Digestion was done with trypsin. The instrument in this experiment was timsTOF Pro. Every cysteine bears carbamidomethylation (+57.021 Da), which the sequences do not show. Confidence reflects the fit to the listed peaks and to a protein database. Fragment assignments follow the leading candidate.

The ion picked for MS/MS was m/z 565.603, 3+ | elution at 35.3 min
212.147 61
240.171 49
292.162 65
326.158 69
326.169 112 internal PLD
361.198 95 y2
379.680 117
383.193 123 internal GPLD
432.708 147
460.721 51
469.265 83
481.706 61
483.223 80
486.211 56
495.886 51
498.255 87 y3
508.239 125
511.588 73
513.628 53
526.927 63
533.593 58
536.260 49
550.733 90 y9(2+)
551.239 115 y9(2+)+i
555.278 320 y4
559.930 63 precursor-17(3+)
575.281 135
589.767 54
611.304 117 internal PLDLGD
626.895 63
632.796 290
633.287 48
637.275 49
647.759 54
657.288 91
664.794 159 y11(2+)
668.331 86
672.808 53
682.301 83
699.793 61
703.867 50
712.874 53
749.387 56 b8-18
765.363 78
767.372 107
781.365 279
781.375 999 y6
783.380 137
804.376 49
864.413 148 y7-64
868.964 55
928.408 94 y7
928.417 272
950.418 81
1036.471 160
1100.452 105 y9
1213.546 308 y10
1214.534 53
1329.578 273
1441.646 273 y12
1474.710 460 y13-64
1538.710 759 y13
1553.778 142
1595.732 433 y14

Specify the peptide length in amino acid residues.
The peptide is 15 residues long.

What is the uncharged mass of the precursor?
1693.787 Da; that is (m/z − 1.00728) times 3.

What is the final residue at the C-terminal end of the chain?
R (arginine).

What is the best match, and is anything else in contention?
- VGPLDLGDM(+15.99)PEGHWR | high

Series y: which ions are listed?
y2, y3, y4, y6, y7, y9, y10, y11, y12, y13 and y14.

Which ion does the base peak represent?
Ion: y6. m/z: 781.375. Corresponds to the last 6 residues (PEGHWR), charge 1+.